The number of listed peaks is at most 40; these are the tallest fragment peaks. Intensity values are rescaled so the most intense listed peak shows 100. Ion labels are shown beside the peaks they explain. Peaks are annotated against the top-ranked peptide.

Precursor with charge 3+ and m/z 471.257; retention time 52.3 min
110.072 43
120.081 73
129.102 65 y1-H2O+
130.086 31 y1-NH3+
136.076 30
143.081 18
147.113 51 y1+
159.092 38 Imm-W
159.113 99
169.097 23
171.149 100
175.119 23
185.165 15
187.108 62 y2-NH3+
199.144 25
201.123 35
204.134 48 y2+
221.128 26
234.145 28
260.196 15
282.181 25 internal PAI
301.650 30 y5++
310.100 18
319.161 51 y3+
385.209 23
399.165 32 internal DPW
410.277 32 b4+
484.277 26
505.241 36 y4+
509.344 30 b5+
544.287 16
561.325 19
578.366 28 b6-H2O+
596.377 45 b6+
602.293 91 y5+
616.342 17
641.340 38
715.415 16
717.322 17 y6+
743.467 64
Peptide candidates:
#1 KPAIVSVDPWDGK, 99%
Modified residues: none; Formula: C65H102N16O19; Cleavages seen: 9 of 12; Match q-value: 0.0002; Taxon: Drosophila melanogaster; Observed mass: 1410.749 Da

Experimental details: Source species: Drosophila melanogaster. Enzyme: trypsin. Measured on Q Exactive (HCD).